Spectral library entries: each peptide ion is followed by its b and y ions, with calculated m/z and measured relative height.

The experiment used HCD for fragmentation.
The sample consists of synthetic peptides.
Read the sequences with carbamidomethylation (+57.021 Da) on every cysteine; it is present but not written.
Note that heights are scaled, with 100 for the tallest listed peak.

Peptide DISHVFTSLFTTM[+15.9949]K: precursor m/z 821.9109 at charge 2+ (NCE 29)
[147.113, 12] "y1"
[229.118, 10] "b2"
[294.148, 27] "y2"
[316.150, 3] "b3"
[395.196, 25] "y3"
[453.209, 100] "b4"
[496.244, 24] "y4"
[500.759, 2] "b9++"
[552.278, 86] "b5"
[574.293, 3] "b10++"
[624.817, 2] "b11++"
[643.312, 16] "y5"
[664.339, 27] "y11++"
[699.346, 24] "b6"
[707.855, 25] "y12++"
[756.396, 7] "y6"
[764.397, 5] "y13++"
[800.394, 12] "b7"
[843.428, 13] "y7"
[887.426, 7] "b8"
[944.476, 18] "y8"
[1000.510, 11] "b9"
[1091.544, 58] "y9"
[1147.578, 11] "b10"
[1190.613, 22] "y10"
[1248.626, 3] "b11"
[1327.672, 2] "y11"
[1349.674, 1] "b12"
[1414.703, 3] "y12"

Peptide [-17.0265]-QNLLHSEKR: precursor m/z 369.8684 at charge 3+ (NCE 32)
[175.119, 20] "y1"
[226.082, 9] "b2"
[260.148, 10] "y4++"
[303.214, 26] "y2"
[328.677, 100] "y5++"
[339.166, 2] "b3"
[385.219, 28] "y6++"
[432.257, 9] "y3"
[441.761, 11] "y7++"
[498.783, 2] "y8++"
[519.289, 59] "y4"
[656.347, 19] "y5"
[769.432, 2] "y6"

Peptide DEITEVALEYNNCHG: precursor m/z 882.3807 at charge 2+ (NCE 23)
[245.077, 33] "b2"
[358.161, 22] "b3"
[373.129, 10] "y3"
[459.209, 19] "b4"
[487.172, 9] "y4"
[588.251, 31] "b5"
[601.215, 29] "y5"
[687.320, 29] "b6"
[703.804, 6] "y12++"
[758.357, 33] "b7"
[764.278, 68] "y6"
[871.441, 11] "b8"
[893.321, 79] "y7"
[1000.483, 13] "b9"
[1006.405, 59] "y8"
[1077.442, 100] "y9"
[1176.510, 40] "y10"
[1406.600, 12] "y12"

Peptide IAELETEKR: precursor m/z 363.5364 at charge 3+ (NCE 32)
[175.119, 57] "y1"
[185.128, 10] "b2"
[267.156, 8] "y4++"
[303.214, 53] "y2"
[314.171, 11] "b3"
[331.677, 9] "y5++"
[388.219, 27] "y6++"
[432.257, 18] "y3"
[452.740, 7] "y7++"
[488.259, 9] "y8++"
[533.304, 81] "y4"
[662.347, 100] "y5"
[775.431, 76] "y6"
[904.473, 6] "y7"

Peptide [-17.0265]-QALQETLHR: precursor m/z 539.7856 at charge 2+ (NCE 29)
[175.119, 44] "y1"
[183.076, 3] "b2"
[296.160, 32] "b3"
[312.178, 58] "y2"
[328.180, 2] "y5++"
[392.209, 32] "y6++"
[424.219, 29] "b4"
[425.262, 37] "y3"
[448.751, 36] "y7++"
[484.270, 3] "y8++"
[526.310, 86] "y4"
[553.262, 17] "b5"
[654.309, 9] "b6"
[655.352, 100] "y5"
[767.393, 6] "b7"
[783.411, 35] "y6"
[896.495, 1] "y7"
[904.452, 7] "b8"